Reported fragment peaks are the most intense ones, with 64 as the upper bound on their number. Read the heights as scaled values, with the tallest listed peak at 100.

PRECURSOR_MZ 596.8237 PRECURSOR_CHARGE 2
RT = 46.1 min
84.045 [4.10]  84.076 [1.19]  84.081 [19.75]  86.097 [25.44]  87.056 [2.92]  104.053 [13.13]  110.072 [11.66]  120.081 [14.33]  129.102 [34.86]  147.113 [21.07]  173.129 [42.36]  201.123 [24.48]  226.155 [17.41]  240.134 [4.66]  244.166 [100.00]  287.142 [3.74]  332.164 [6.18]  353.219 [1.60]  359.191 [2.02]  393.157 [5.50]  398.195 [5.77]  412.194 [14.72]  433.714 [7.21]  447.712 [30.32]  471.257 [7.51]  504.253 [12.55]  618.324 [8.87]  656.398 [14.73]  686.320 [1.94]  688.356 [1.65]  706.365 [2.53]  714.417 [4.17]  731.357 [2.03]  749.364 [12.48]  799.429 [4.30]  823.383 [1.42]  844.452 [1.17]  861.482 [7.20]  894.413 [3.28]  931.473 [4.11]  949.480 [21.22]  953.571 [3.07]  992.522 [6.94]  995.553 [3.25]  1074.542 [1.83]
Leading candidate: SIMFNLKDPK
Posterior probability: 0.50
Close rivals: SLMFNLKDPK - 0.50
The sequence fits with Ile and with Leu.
Peak annotations for the leading candidate:
84.045 [4.10][?]  84.076 [1.19][?]  84.081 [19.75][K-NH3 immonium]  86.097 [25.44][L/I immonium]  87.056 [2.92][N immonium]  104.053 [13.13][M immonium]  110.072 [11.66][?]  120.081 [14.33][F immonium]  129.102 [34.86][y1-H2O]  147.113 [21.07][y1]  173.129 [42.36][a2]  201.123 [24.48][b2]  226.155 [17.41][y2-H2O]  240.134 [4.66][?]  244.166 [100.00][y2]  287.142 [3.74][?]  332.164 [6.18][b3]  353.219 [1.60][?]  359.191 [2.02][y3]  393.157 [5.50][internal-MFN]  398.195 [5.77][?]  412.194 [14.72][?]  433.714 [7.21][?]  447.712 [30.32][?]  471.257 [7.51][internal-NLKD]  504.253 [12.55][?]  618.324 [8.87][?]  656.398 [14.73][?]  686.320 [1.94][?]  688.356 [1.65][?]  706.365 [2.53][b6]  714.417 [4.17][y6]  731.357 [2.03][?]  749.364 [12.48][?]  799.429 [4.30][?]  823.383 [1.42][?]  844.452 [1.17][y7-NH3]  861.482 [7.20][y7]  894.413 [3.28][?]  931.473 [4.11][b8-H2O]  949.480 [21.22][b8]  953.571 [3.07][?]  992.522 [6.94][y8]  995.553 [3.25][?]  1074.542 [1.83][?]

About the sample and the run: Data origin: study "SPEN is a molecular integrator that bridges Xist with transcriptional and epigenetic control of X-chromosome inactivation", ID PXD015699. Sample source (organism): Mus musculus. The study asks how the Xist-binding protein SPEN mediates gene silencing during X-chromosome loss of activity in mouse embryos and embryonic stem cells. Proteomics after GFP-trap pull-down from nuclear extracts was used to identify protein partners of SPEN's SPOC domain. The sample: material: nuclear extract; extract: GFP-trap immunoprecipitate. Proteins were cut into peptides with trypsin. Instrument: Q Exactive HF-X, HCD.